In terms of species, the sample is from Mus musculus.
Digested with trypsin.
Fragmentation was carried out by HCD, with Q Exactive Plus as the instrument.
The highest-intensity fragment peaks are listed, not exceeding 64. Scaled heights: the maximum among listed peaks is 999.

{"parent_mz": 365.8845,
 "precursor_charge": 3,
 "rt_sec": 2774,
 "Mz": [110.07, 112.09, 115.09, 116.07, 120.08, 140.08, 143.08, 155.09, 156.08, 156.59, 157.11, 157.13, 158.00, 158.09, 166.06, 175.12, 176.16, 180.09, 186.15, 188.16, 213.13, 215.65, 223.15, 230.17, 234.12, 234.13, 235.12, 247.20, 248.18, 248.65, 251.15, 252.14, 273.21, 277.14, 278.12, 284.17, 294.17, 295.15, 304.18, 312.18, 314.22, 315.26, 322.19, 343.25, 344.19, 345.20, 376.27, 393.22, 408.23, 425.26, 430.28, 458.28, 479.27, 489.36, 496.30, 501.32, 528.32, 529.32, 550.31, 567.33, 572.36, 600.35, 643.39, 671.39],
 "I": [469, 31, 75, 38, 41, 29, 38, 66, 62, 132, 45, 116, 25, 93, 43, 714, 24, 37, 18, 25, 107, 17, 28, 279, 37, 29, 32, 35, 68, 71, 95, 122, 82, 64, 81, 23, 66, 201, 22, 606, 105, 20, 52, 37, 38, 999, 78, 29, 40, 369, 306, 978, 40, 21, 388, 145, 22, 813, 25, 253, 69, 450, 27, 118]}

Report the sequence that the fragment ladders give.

The neutral mass of the precursor (m/z 365.8845, 3+) is 1094.632 Da.

y ladder, read from the C-terminal end, beginning with water plus a proton (19.018):
y1 175.12: +156.10 = R
y2 312.18: +137.06 = H
y3 425.26: +113.08 = L/I
y4 496.30: +71.04 = A
y5 567.33: +71.03 = A
Gap between the last y ion and the whole peptide (MH+): 528.31 = perhaps L/I + W, after taking off the terminal +229.16 (order unknown)

b series, read from the N-terminus, beginning at a proton (1.007):
b1 345.20: +344.19 = D with the terminal +229.16
b2 458.28: +113.08 = L/I
b3 529.32: +71.04 = A
b4 600.35: +71.03 = A
b5 671.39: +71.04 = A
What remains between the final b ion and the whole peptide (MH+, less water)? 406.24 = an open gap

[TMT6plex]-DLAAAIHR matches; calculated mass 1094.640 Da. The ladders do not distinguish L from I.

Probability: 99%
Peak identities:
m/z 175.12: y(1)
m/z 312.18: y(2)
m/z 156.59: y(2)++
m/z 425.26: y(3)
m/z 213.13: y(3)++
m/z 496.30: y(4)
m/z 248.65: y(4)++
m/z 567.33: y(5)
m/z 284.17: y(5)++
m/z 345.20: b(1)
m/z 458.28: b(2)
m/z 529.32: b(3)
m/z 600.35: b(4)
m/z 671.39: b(5)
m/z 157.11: y(1)-H2O
m/z 158.09: y(1)-NH3
m/z 294.17: y(2)-H2O
m/z 295.15: y(2)-NH3
m/z 408.23: y(3)-NH3
m/z 479.27: y(4)-NH3
m/z 550.31: y(5)-NH3
m/z 430.28: a(2)
m/z 501.32: a(3)
m/z 572.36: a(4)
m/z 643.39: a(5)
m/z 115.09: AA-CO internal
m/z 143.08: AA internal
m/z 223.15: IH-CO internal
m/z 251.15: IH internal
m/z 322.19: AIH internal
m/z 393.22: AAIH internal
m/z 110.07: imm(H)
m/z 112.09: imm(R-NH3)
m/z 230.17: intact tag